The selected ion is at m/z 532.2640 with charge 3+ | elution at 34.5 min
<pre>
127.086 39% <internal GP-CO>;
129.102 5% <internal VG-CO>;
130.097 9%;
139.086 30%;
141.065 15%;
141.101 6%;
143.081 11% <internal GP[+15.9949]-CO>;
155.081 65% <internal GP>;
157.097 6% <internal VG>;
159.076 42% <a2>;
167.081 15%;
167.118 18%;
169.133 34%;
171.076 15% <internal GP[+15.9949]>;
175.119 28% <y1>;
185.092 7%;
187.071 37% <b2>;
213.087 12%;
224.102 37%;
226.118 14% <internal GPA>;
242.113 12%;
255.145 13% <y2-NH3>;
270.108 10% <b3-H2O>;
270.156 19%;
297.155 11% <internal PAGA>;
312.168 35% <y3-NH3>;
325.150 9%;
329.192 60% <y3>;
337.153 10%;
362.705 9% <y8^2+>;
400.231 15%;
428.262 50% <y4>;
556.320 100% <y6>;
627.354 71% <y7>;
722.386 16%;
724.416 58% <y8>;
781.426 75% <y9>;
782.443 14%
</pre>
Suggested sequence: GETGP[+15.9949]SGP[+15.9949]VGPAGAVGPR [less likely, 35%] / something unlisted [more likely than not, 65%]

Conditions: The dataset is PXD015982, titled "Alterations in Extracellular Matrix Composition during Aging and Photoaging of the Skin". Source organism: Homo sapiens. Enzyme used for proteolysis: trypsin. Source instrument: LTQ Orbitrap Velos.